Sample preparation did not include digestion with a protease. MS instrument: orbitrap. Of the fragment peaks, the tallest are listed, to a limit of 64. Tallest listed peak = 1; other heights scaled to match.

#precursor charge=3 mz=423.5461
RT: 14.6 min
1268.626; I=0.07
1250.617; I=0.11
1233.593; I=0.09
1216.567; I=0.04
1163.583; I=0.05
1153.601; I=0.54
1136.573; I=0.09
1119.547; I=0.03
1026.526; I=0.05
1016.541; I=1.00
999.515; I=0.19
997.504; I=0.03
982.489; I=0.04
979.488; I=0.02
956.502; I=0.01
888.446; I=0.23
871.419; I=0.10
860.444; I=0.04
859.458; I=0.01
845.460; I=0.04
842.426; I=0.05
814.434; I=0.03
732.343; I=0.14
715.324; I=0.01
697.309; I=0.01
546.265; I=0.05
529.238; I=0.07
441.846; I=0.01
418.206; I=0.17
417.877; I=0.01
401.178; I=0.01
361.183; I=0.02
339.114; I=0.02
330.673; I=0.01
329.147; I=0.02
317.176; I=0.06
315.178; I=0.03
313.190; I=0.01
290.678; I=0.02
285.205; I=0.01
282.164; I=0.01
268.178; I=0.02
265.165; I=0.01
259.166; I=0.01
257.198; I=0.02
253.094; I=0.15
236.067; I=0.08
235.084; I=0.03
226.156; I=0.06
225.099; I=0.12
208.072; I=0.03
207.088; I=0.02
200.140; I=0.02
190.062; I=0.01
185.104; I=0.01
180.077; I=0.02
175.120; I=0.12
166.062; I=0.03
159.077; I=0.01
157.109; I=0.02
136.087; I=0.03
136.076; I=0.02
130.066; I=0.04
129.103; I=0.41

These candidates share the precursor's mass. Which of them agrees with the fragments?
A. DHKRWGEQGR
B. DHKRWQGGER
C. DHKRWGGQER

Candidate B.

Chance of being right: 99%
Annotation: y1 = 175.120; y3 = 361.183; y4 = 418.206; y5 = 546.265; y6 = 732.343; y7 = 888.446; y8 = 1016.541; y9 = 1153.601; b2 = 253.094; y1-H2O = 157.109; y4-NH3 = 401.178; y5-NH3 = 529.238; y6-NH3 = 715.324; y7-NH3 = 871.419; y8-NH3 = 999.515; y9-NH3 = 1136.573; b2-H2O = 235.084; a2 = 225.099; precursor-NH3+++ = 417.877; precursor = 1268.626; KR internal = 285.205